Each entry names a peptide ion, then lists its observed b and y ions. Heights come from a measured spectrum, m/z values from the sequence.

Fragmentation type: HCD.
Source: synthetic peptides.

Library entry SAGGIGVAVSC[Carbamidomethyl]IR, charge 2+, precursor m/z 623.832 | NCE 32
159.08 8 b2
175.12 5 y1
216.10 4 b3
273.12 35 b4
288.20 2 y2
386.20 9 b5
443.22 3 b6
448.23 4 y3
535.27 22 y4
542.29 2 b7
613.33 1 b8
634.33 22 y5
705.37 65 y6
804.44 17 y7
861.46 100 y8
974.55 7 y9
1031.57 3 y10
1088.59 8 y11

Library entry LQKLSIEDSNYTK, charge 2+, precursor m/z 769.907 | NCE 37
147.11 30 y1
242.15 96 b2
248.16 50 y2
370.24 19 b3
411.22 38 y3
483.33 50 b4
525.27 26 y4
570.36 6 b5
612.30 57 y5
649.34 11 y11++
727.33 39 y6
856.37 46 y7
969.45 27 y8
1056.48 100 y9
1128.59 4 b10
1169.57 63 y10
1297.66 31 y11

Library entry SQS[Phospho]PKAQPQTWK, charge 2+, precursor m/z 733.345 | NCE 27
147.11 21 y1
216.10 23 b2
333.19 34 y2
383.10 24 b3
434.24 20 y3
516.73 9 b9++
542.30 70 y9++
567.25 11 b10++
625.80 30 y10++
659.35 62 y5
679.28 10 b6
807.34 45 b7
858.45 27 y7
1032.45 18 b9
1083.59 100 y9
1133.50 12 b10

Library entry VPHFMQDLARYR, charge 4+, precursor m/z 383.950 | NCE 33
175.12 9 y1
189.11 1 y4+++
283.16 3 y4++
334.19 3 b3
338.18 5 y2
339.71 47 y5++
397.22 7 y6++
446.22 43 y10+++
461.25 11 y7++
478.58 4 y11+++
481.26 2 b4
526.77 36 y8++
565.32 1 y4
600.30 100 y9++
668.83 22 y10++
678.40 3 y5
793.43 2 y6
921.49 1 y7

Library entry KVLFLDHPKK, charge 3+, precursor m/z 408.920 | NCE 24
147.11 18 y1
228.17 6 b2
255.16 45 y4++
275.21 4 y2
312.68 3 y5++
341.25 4 b3
369.22 6 y6++
372.26 51 y3
427.25 17 b7++
442.75 24 y7++
488.32 9 b4
499.30 98 y8++
509.32 15 y4
539.82 35 b9++
548.83 100 y9++
601.41 3 b5
624.35 13 y5
716.43 24 b6
737.43 19 y6
853.49 4 b7
884.50 20 y7
950.55 3 b8

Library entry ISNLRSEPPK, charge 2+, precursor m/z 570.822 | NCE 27
147.11 3 y1
201.12 4 b2
244.17 20 y2
315.17 2 b3
341.22 87 y3
400.72 3 b7++
449.24 19 b8++
470.26 2 y4
470.76 6 y8++
497.77 7 b9++
514.28 16 y9++
557.29 2 y5
584.35 3 b5
671.38 2 b6
713.39 2 y6
800.43 100 b7
826.48 2 y7
897.48 18 b8
940.52 6 y8
1027.55 6 y9

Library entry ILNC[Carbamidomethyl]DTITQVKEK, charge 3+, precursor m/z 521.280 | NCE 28
147.11 3 y1
227.18 16 b2
276.16 4 y2
341.22 2 b3
366.72 5 y6++
404.25 7 y3
423.26 2 y7++
473.78 3 y8++
503.32 5 y4
531.30 4 y9++
611.31 19 y10++
631.38 6 y5
668.33 100 y11++
717.32 3 b6
724.87 45 y12++
732.43 21 y6
845.51 5 y7
946.56 6 y8
1061.58 9 y9
1221.61 2 y10

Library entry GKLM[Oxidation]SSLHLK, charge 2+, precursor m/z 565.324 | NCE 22
147.11 48 y1
186.12 80 b2
260.20 53 y2
299.21 22 b3
397.26 18 y3
435.73 63 b8++
446.24 14 b4
472.77 63 y8++
492.27 100 b9++
510.34 6 y4
536.81 20 y9++
597.37 15 y5
620.31 7 b6
684.40 43 y6
733.39 9 b7
831.44 60 y7
870.45 39 b8
944.52 91 y8
983.53 38 b9

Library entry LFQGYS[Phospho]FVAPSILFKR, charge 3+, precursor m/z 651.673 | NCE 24
175.12 2 y1
261.16 43 b2
282.19 1 y4++
303.21 3 y2
338.73 1 y5++
389.22 21 b3
430.77 47 y7++
446.24 4 b4
450.28 7 y3
466.29 30 y8++
515.82 7 y9++
563.37 10 y4
589.36 8 y10++
609.30 4 b5
672.86 17 y11++
676.45 4 y5
754.39 8 y12++
763.48 6 y6
782.90 100 y13++
846.93 23 y14++
860.54 54 y7
920.46 33 y15++
923.37 5 b7
931.57 24 y8
1022.44 3 b8
1030.64 4 y9
1093.48 2 b9
1177.71 2 y10

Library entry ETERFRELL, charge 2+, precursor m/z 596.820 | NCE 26
132.10 13 y1
231.10 4 b2
245.19 8 y2
410.21 18 b6++
417.25 53 y6++
474.73 49 b7++
481.77 8 y7++
516.24 5 b4
530.33 6 y4
531.27 48 b8++
532.30 100 y8++
677.40 19 y5